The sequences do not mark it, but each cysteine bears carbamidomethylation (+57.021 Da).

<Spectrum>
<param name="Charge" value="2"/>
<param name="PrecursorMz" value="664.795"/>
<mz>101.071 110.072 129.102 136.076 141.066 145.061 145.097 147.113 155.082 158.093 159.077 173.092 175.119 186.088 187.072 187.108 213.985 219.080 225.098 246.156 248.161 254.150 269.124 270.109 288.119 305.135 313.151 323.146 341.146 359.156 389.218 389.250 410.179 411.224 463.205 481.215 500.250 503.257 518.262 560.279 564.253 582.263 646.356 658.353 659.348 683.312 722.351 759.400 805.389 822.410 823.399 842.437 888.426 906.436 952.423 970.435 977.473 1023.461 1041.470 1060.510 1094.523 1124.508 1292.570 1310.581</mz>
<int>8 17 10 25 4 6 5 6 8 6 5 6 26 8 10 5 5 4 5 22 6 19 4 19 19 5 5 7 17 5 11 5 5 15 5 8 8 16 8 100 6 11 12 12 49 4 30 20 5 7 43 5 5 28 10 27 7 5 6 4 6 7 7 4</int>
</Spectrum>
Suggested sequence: ADTAM[+15.9949]TGEM[+15.9949]TLR
Match probability: 0.99
Mods: oxidation on M5 and oxidation on M9 | Formula: C51H89N15O22S2 | Theoretical neutral mass: 1327.5748 Da | Residues the ladder does not order: A1-D2, G7-M9, T10-L11
Interpreted peaks: 823.399 -> y7; 722.351 -> y6; 906.436 -> y8-CH4SO; 970.435 -> y8; 175.119 -> y1; 759.400 -> y7-CH4SO; 270.109 -> b3-H2O; 288.119 -> b3; 341.146 -> b4-H2O; 658.353 -> y6-CH4SO; 187.072 -> b2; 952.423 -> y8-H2O; 1124.508 -> y10-H2O; 977.473 -> y9-CH4SO; 1041.470 -> y9; 158.093 -> y1-NH3; 389.250 -> y3; 359.156 -> b4; 805.389 -> y7-H2O; 159.077 -> a2; 1023.461 -> y9-H2O

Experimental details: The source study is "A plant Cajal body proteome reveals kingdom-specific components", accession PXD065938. The sample originates from Nicotiana benthamiana. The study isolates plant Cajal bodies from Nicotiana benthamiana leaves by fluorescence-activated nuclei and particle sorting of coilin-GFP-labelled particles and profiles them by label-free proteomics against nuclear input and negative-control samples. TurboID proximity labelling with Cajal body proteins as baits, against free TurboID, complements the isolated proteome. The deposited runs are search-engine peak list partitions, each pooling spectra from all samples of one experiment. Sample details: material: leaf; extract: streptavidin-enriched biotinylated proteins; treatment: biotin labelling; method: Q Exactive HF, top7; pooled peak list. The digest was prepared with trypsin. Fragment m/z values are singly charged equivalents where a charge could be assigned, and as recorded otherwise.